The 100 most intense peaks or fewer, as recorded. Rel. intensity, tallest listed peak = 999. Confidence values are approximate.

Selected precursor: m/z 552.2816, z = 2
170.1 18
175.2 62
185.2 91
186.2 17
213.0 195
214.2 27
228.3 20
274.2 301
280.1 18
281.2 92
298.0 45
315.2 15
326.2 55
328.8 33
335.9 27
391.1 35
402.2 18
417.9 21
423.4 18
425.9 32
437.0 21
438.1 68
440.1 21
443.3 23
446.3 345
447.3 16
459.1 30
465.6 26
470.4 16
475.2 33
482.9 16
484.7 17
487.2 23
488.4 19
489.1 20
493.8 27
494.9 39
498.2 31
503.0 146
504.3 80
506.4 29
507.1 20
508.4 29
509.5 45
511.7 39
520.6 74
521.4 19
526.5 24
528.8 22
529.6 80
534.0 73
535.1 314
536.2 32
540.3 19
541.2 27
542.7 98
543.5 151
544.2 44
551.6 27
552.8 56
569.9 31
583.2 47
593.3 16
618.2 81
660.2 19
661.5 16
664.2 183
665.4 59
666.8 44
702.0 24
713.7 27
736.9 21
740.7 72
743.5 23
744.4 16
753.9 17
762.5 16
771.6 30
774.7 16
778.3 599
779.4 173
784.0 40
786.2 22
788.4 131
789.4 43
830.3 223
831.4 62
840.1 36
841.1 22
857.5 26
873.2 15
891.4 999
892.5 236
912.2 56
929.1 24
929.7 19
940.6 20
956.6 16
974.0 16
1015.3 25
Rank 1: VIINC[Carbamidomethyl]DDVR
Confidence: strong
Other possibilities: VILNC[Carbamidomethyl]DDVR - very weak
PTMs: carbamidomethylation on C5
Chemical formula: C45H78N14O16S
Precursor mass error: +4.1 ppm
Cleavages seen: 7 of 8
Order taken from the database: none
Peak labels, taking the likeliest candidate:
891.4,y7
778.3,y6
446.3,y7(2+)
274.2,y2
892.5,y7 isotope
830.3,b7
213.0,b2
664.2,y5
779.4,y6 isotope
543.5,precursor-18(2+)
503.0,y8(2+)
185.2,a2
504.3,y4
175.2,y1
831.4,b7 isotope
326.2,b3
583.2,b5-17
487.2,y4-17
440.1,b4

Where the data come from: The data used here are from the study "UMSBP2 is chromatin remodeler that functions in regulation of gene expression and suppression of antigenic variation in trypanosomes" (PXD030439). The sample was taken from Trypanosoma brucei. Digestion: trypsin. How were the spectra acquired? On LTQ Orbitrap, using CID. The fragment scans are low resolution (about ±0.5 m/z).